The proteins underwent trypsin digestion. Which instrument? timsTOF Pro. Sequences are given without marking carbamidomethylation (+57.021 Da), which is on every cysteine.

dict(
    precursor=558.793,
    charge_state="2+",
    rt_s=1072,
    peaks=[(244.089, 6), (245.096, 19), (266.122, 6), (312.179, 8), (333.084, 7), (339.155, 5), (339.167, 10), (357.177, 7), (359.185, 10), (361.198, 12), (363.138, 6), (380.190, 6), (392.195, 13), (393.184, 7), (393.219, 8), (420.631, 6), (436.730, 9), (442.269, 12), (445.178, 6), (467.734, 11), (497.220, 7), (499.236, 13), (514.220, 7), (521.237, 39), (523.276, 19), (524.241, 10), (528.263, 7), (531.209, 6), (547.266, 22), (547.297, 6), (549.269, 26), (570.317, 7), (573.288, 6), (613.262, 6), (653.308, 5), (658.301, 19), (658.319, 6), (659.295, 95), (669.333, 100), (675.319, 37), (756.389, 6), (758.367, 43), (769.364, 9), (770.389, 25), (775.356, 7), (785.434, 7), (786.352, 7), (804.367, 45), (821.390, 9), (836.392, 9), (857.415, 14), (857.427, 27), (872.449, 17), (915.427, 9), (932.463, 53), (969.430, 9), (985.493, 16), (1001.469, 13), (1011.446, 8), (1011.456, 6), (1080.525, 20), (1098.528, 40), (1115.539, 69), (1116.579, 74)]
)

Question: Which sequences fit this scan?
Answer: ALKEQGEWR - 99%

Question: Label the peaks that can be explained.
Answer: 361.198 y2 | 442.269 b4 | 523.276 y8^2+ | 547.266 y4 | 570.317 b5 | 658.301 y5-NH3 | 675.319 y5 | 756.389 b7 | 786.352 y6-H2O | 804.367 y6 | 915.427 y7-NH3 | 932.463 y7 | 1116.579 p
Another precursor seems to contribute: ENLVHENMK [z=2] - 357.177 b3 | 392.195 y3 | 521.237 y4 | 836.392 b7